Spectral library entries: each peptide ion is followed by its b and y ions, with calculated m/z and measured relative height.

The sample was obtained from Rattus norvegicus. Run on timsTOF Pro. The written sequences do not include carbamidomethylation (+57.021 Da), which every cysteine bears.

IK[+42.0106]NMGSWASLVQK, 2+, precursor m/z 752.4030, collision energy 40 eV
[
398.2398 : 1000 b3
284.1969 : 722 b2
975.5258 : 593 y9
529.2803 : 537 b4
918.5043 : 537 y8
574.3559 : 475 y5
586.3018 : 475 b5
374.2398 : 457 y3
275.1714 : 444 y2
1220.6093 : 444 y11
831.4723 : 432 y7
1017.4822 : 395 b9
1106.5663 : 395 y10
673.3338 : 389 b6
487.3239 : 376 y4
1130.5663 : 376 b10
859.4131 : 216 b7
645.3930 : 142 y6
1229.6348 : 130 b11
]

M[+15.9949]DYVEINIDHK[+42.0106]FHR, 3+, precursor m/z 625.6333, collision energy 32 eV
[
806.9152 : 1000 y12++
426.1329 : 979 b3
725.3835 : 919 y11++
611.3280 : 764 y9++
675.8493 : 595 y10++
864.4286 : 547 y13++
383.7090 : 534 y5++
497.7645 : 412 y7++
994.5217 : 392 y7
554.7859 : 385 y8++
767.3280 : 378 b6
312.1779 : 324 y2
1221.6487 : 291 y9
629.3518 : 284 y4
766.4107 : 284 y5
263.0696 : 277 b2
525.2014 : 176 b4
881.4377 : 155 y6
881.3710 : 74 b7
]

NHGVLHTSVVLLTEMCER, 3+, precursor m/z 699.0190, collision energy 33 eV
[
522.7829 : 1000 b10++
579.3250 : 787 b11++
938.4070 : 633 y7
252.1091 : 617 b2
469.7072 : 580 y7++
423.7145 : 559 b8++
635.8669 : 516 b12++
473.2487 : 468 b9++
750.9121 : 458 b14++
408.1990 : 441 b4
595.2327 : 404 y4
787.8869 : 372 y13++
1249.6279 : 351 y10
846.4217 : 340 b8
1051.4911 : 335 y8
464.1922 : 330 y3
759.3896 : 324 b7
521.2831 : 292 b5
1157.6426 : 266 b11
1270.7267 : 266 b12
625.3176 : 261 y10++
658.3420 : 250 b6
825.3229 : 229 y6
1044.5585 : 202 b10
724.2753 : 144 y5
1150.5594 : 133 y9
686.3908 : 112 b13++
]

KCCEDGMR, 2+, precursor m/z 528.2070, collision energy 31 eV
[
927.3117 : 1000 y7
767.2811 : 824 y6
607.2504 : 190 y5
363.1809 : 150 y3
478.2079 : 133 y4
693.2331 : 122 b5
750.2545 : 86 b6
289.1329 : 75 b2
881.2950 : 48 b7
449.1635 : 25 b3
578.2061 : 19 b4
306.1594 : 17 y2
]